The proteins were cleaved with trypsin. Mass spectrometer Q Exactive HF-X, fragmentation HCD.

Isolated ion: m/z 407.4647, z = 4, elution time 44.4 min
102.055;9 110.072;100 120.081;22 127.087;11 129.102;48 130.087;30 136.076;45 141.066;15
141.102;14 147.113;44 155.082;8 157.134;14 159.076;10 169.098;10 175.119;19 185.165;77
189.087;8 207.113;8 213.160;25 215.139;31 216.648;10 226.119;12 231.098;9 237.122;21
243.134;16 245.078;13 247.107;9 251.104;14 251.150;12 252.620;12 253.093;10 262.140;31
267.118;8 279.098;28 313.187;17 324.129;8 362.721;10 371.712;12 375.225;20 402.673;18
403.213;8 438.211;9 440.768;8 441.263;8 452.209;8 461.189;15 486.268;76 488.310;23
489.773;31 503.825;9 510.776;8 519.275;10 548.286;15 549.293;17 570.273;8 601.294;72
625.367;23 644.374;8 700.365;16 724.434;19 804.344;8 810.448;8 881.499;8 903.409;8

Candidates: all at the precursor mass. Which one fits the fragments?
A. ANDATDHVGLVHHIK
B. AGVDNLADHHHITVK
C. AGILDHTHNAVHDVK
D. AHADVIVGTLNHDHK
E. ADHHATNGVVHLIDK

Answer: E, ADHHATNGVVHLIDK. Matched b and y ions by option: 2 for A, 3 for B, 2 for C, 2 for D and 18 for E.

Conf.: firm, 99%
Annotation: Imm-H = 110.072 | y1-H2O+ = 129.102 | y1+ = 147.113 | y2+ = 262.140 | y1-NH3+ = 130.087 | y4+ = 488.310 | y5+ = 625.367 | y3+ = 375.225 | y6+ = 724.434 | b8++ = 402.673 | y5++ = 313.187 | b4+ = 461.189 | y6++ = 362.721 | y14+++ = 519.275 | a2+ = 159.076 | b4++ = 231.098 | b9+ = 903.409 | b9++ = 452.209 | b8+ = 804.344 | b3+ = 324.129 | b11++ = 570.273 | parent-NH3++++ = 403.213 | y8++ = 440.768